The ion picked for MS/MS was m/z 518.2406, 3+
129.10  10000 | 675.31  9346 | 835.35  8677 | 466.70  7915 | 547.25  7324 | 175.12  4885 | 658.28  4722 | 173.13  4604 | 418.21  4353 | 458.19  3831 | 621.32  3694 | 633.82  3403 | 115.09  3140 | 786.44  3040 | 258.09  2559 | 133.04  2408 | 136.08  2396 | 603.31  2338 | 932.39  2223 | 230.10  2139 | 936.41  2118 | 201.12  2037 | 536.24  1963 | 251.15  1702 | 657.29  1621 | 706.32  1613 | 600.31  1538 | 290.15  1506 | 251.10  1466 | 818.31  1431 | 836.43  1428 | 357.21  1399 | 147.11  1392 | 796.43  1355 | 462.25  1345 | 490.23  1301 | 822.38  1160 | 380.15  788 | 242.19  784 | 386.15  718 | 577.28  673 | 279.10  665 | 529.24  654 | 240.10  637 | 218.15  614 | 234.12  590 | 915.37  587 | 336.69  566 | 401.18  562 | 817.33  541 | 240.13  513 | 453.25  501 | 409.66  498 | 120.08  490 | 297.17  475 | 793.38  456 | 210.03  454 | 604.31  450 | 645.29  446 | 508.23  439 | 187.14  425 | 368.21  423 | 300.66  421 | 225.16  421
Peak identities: y1 = 175.12, y2 = 290.15, y3 = 418.21, y4 = 547.25, y5 = 675.31, y7 = 932.39, y7++ = 466.70, b2 = 242.19, b3 = 357.21, b5 = 621.32, y3-NH3 = 401.18, y4-H2O = 529.24, y5-H2O = 657.29, y5-NH3 = 658.28, y6-H2O = 817.33, y6-NH3 = 818.31, y6-NH3++ = 409.66, y7-NH3 = 915.37, y7-NH3++ = 458.19, b2-NH3 = 225.16, b5-H2O = 603.31, internal-PC[Carbamidomethyl]-CO = 230.10, internal-DY-CO = 251.10, internal-PC[Carbamidomethyl] = 258.09, internal-DY = 279.10, internal-DYT = 380.15, internal-PC[Carbamidomethyl]Q = 386.15, imm(C(cam)) = 133.04, imm(Y) = 136.08
Candidate: LKDYTPC[Carbamidomethyl]QEQDR 0.98
Modified residues: carbamidomethylation on C7; Chemical formula: C64H101N19O24S; Theoretical neutral mass: 1551.6988 Da; Mass error: +0.8 ppm; Matched intensity: 55%; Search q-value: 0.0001; Source protein: Probable methyltransferase PMT14 (At4g18030, Q94EJ6); Residues: 92-103; Organism: Arabidopsis thaliana; Precursor neutral mass: 1551.700 Da; Residues whose order the peaks leave open: L1-K2, Y4-T5, P6-C7

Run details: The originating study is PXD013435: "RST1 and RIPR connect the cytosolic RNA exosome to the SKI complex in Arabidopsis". Derived from Arabidopsis thaliana. Experimental condition: strain: Col-0; material: flower buds. Cleavage enzyme: trypsin. The instrument used was Q Exactive.